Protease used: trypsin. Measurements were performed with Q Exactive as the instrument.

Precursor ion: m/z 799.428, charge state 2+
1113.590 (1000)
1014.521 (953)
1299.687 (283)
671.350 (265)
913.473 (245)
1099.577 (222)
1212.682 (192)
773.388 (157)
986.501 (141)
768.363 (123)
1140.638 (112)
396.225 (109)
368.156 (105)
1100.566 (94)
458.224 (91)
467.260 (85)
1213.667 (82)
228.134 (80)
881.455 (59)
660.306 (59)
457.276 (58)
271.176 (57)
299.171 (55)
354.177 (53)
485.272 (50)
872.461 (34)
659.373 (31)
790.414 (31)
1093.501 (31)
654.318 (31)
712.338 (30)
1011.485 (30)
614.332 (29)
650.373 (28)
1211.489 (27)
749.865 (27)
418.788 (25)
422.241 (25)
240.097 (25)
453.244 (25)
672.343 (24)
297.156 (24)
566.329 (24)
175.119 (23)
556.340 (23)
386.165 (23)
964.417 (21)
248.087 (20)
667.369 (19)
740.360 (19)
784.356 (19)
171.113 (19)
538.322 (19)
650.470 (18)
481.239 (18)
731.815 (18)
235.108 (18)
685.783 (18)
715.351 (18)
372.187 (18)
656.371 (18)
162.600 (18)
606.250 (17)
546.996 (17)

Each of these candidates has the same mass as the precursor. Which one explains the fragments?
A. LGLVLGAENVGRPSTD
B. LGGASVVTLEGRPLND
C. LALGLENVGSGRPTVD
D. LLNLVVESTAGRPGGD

Candidate B. A count of matched b and y ions gives 1 for A, 12 for B, 0 for C and 1 for D.

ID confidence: 99%
What each peak is: y2+ = 248.087; y4+ = 458.224; y6+ = 671.350; y8+ = 913.473; y9+ = 1014.521; y10+ = 1113.590; y12+ = 1299.687; b2+ = 171.113; b3+ = 228.134; b4+ = 299.171; b6+ = 485.272; b12+ = 1140.638; y6-NH3+ = 654.318; b6-H2O+ = 467.260; b7-H2O+ = 566.329; a4+ = 271.176; a6+ = 457.276